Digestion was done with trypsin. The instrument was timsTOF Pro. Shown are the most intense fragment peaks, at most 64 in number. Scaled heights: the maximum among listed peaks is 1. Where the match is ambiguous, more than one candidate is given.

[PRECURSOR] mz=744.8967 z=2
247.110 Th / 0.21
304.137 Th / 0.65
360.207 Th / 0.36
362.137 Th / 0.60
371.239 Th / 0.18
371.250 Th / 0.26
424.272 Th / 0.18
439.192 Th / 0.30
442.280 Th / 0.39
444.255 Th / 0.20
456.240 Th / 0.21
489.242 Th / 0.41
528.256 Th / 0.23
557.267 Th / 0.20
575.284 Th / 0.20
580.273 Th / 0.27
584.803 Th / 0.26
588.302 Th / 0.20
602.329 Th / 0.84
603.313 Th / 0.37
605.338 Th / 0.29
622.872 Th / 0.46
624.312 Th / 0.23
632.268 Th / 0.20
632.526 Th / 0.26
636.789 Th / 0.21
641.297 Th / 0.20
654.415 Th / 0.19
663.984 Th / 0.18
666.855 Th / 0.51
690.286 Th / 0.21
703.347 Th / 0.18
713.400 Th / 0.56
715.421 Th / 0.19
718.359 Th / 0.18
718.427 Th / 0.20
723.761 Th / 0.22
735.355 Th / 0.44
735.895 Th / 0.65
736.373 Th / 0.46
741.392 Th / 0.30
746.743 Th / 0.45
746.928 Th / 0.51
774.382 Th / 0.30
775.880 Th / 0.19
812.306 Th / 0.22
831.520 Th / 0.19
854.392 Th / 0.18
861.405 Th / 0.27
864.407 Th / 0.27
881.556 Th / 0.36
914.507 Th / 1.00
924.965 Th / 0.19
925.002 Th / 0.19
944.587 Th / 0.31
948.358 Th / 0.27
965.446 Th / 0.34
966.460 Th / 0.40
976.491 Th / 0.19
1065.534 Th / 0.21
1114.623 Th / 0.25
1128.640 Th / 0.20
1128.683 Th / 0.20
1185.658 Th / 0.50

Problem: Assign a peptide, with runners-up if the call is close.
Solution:
1) M[+15.9949]GVASIQALLEGQR (confidence 0.99)

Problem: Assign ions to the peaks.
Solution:
914.507 → y8
602.329 → y5
735.895 → p-H2O 2+
304.137 → b3
1185.658 → y11
489.242 → y4
774.382 → b8
1114.623 → y10
575.284 → b6
715.421 → y6
703.347 → b7

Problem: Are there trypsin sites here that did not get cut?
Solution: None.